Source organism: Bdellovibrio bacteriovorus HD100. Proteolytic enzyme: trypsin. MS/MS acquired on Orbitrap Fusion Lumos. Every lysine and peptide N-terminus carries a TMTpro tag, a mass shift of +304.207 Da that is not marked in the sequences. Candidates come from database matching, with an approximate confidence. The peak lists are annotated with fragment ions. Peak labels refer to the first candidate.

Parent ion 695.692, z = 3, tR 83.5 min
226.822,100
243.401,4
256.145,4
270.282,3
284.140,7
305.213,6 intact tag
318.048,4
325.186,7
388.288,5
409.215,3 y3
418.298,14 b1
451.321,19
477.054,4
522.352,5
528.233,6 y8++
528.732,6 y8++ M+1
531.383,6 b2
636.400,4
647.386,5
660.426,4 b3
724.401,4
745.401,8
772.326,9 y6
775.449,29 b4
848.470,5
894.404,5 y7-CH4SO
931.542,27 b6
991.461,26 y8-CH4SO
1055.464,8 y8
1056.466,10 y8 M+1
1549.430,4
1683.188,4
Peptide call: IIEDVGVPWSM[+15.9949]EYAR (confident)
PTMs: oxidation on M11; Molecular formula: C88[13C]7H146N20[15N]2O28S; Theoretical neutral mass: 2084.0573 Da; Bond coverage: 8 of 14; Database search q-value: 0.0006; Taxon: Bdellovibrio bacteriovorus; Neutral mass: 2084.054 Da